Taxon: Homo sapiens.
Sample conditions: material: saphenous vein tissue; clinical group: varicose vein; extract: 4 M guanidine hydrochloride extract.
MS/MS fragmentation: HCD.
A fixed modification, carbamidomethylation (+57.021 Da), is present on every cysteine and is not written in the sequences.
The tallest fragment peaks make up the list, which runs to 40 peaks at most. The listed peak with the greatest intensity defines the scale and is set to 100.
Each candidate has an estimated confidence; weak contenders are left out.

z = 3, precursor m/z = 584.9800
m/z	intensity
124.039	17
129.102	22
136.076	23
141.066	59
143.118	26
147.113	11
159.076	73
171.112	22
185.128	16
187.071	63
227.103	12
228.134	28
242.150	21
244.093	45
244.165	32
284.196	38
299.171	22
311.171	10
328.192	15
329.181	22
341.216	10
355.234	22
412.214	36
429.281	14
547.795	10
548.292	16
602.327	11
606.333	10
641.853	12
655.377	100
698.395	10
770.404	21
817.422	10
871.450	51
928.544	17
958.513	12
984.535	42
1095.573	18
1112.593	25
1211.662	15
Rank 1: GEGLLAVQITDPEGKPK selected as M+1
Certainty: high
PTMs: none
Elemental formula: C77H130N20O26
Calculated mass: 1750.9465 Da
Explained intensity: 79%
Backbone bonds with an ion: 13 of 16
Protein match: Filamin-A (FLNA, P21333)
Position in protein: 1576-1592
Taxon: Homo sapiens
Observed mass: 1751.918 Da (M+1 peak)
Stretches of unproven order: G1-E2, P12-E13, G14-K15
Assigned peaks: 147.113 is y1, 244.165 is y2, 429.281 is y4, 655.377 is y6, 328.192 is y6++, 770.404 is y7, 871.450 is y8, 984.535 is y9, 1112.593 is y10, 1211.662 is y11, 606.333 is y11++, 641.853 is y12++, 698.395 is y13++, 187.071 is b2, 244.093 is b3, 129.102 is y1-H2O, 355.234 is y3-NH3, 1095.573 is y10-NH3, 547.795 is y10-H2O++, 548.292 is y10-NH3++, 159.076 is a2, 143.118 is int(GL-CO), 171.112 is int(GL), 185.128 is int(LA), 227.103 is int(PE), 228.134 is int(VQ), 242.150 is int(QI), 284.196 is int(GLL), 299.171 is int(AVQ), 341.216 is int(VQI)